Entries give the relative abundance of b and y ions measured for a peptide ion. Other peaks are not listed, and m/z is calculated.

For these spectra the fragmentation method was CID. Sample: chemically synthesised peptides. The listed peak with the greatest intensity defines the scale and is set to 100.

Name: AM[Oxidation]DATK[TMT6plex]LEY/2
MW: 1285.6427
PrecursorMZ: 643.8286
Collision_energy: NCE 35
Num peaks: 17
219.080 1 b2
311.124 2 y2
334.107 5 b3
405.144 3 b4
424.208 6 y3
432.228 3 b6^2
477.279 3 y6^2
488.770 11 b7^2
506.192 3 b5
553.292 100 b8^2
608.310 2 y8^2
781.466 6 y4
863.449 12 b6
882.513 8 y5
953.551 2 y6
976.534 11 b7
1068.578 6 y7

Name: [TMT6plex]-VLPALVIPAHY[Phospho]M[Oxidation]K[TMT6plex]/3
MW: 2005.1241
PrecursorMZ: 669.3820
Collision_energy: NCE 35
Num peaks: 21
329.239 3 b1
376.276 3 y1
442.323 7 b2
452.203 17 y4^2
487.722 3 y5^2
523.311 2 y2
536.248 100 y6^2
592.790 18 y7^2
610.413 7 b4
620.903 3 b10^2
723.497 20 b5
742.417 6 b11^2
766.341 7 y3
782.912 3 y11^2
822.565 34 b6
839.454 5 y12^2
903.400 3 y4
935.649 49 b7
974.437 3 y5
1071.490 16 y6
1103.739 4 b9

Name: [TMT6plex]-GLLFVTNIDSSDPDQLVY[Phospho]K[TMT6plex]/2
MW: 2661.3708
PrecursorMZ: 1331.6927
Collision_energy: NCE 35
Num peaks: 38
376.276 3 y1
400.276 2 b2
513.360 10 b3
619.305 9 y2
660.428 11 b4
687.331 2 y9^2
718.374 6 y3
730.847 2 y10^2
759.497 14 b5
788.361 2 y11^2
831.458 4 y4
844.903 2 y12^2
860.544 13 b6
952.448 4 y14^2
959.516 4 y5
974.587 13 b7
1001.982 3 y15^2
1074.543 9 y6
1075.516 5 y16^2
1087.671 19 b8
1132.058 5 y17^2
1171.596 100 y7
1188.600 17 y18^2
1202.698 54 b9
1286.623 37 y8
1289.730 37 b10
1373.655 10 y9
1376.762 12 b11
1460.687 32 y10
1491.789 83 b12
1575.714 12 y11
1588.842 6 b13
1688.798 7 y12
1703.869 15 b14
1802.841 3 y13
1831.927 7 b15
1903.889 7 y14
1945.012 3 b16

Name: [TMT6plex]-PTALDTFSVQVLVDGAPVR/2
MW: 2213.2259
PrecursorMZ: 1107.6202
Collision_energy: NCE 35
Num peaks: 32
371.240 2 y3
428.271 9 b2
442.277 3 y4
499.308 100 b3
612.392 16 b4
614.326 8 y6
620.356 2 y12^2
713.394 6 y7
727.419 83 b5
801.928 1 y15^2
826.478 14 y8
828.466 15 b6
925.547 11 y9
944.512 2 y18^2
975.535 19 b7
1053.605 19 y10
1062.567 16 b8
1152.674 10 y11
1161.635 10 b9
1239.706 22 y12
1289.694 20 b10
1386.774 16 y13
1388.762 22 b11
1487.822 71 y14
1501.846 11 b12
1600.915 9 b13
1602.849 20 y15
1715.933 52 y16
1772.963 3 b15
1786.970 6 y17
1844.000 5 b16
1888.017 3 y18

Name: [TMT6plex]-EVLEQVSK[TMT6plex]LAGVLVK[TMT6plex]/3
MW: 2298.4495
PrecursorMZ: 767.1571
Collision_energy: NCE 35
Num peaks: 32
344.252 4 y4^2
359.213 12 b1
376.276 54 y1
408.281 3 y6^2
458.281 13 b2
464.823 2 y7^2
475.344 15 y2
571.365 17 b3
588.428 27 y3
643.452 13 y8^2
686.416 40 b8^2
687.497 43 y4
700.408 32 b4
736.502 38 y10^2
742.958 38 b9^2
744.518 100 y5
778.477 28 b10^2
800.532 16 y11^2
806.987 25 b11^2
815.555 32 y6
828.466 15 b5
856.522 41 b12^2
865.053 22 y12^2
913.064 27 b13^2
921.595 24 y13^2
927.535 16 b6
928.639 19 y7
962.598 30 b14^2
971.129 18 y14^2
1014.567 7 b7
1285.897 3 y8
1555.946 1 b10

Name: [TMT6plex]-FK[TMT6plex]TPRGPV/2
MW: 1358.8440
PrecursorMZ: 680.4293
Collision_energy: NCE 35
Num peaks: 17
215.139 1 y2
272.160 1 y3
377.239 12 b1
428.262 2 y4
466.802 5 b4^2
492.314 11 y7^2
525.314 35 y5
544.853 100 b5^2
573.363 46 b6^2
621.890 22 b7^2
626.362 22 y6
734.497 27 b2
835.544 26 b3
932.597 5 b4
983.620 25 y7
1088.698 2 b5
1145.719 2 b6

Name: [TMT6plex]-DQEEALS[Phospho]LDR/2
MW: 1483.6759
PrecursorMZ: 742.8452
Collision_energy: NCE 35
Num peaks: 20
290.146 11 y2
342.160 6 y5^2
345.197 38 b1
377.678 18 y6^2
403.230 31 y3
442.200 8 y7^2
473.256 100 b2
506.721 10 y8^2
570.228 35 y4
602.298 71 b3
683.312 30 y5
731.341 71 b4
754.349 22 y6
802.378 37 b5
883.392 15 y7
915.462 45 b6
1012.435 40 y8
1082.460 4 b7
1140.493 12 y9
1310.571 47 b9

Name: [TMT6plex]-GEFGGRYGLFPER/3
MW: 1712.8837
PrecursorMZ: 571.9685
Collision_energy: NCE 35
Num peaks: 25
175.119 11 y1
287.192 2 b1
331.187 1 y5^2
401.214 10 y3
416.234 16 b2
417.227 20 b6^2
441.229 2 y7^2
498.759 3 b7^2
519.280 10 y8^2
527.269 7 b8^2
547.791 2 y9^2
548.283 18 y4
563.303 10 b3
583.811 14 b9^2
620.324 6 b4
649.836 43 y11^2
657.346 48 b10^2
661.367 5 y5
677.346 3 b5
705.872 6 b11^2
714.357 6 y12^2
718.388 14 y6
770.393 100 b12^2
881.452 14 y7
1037.553 3 y8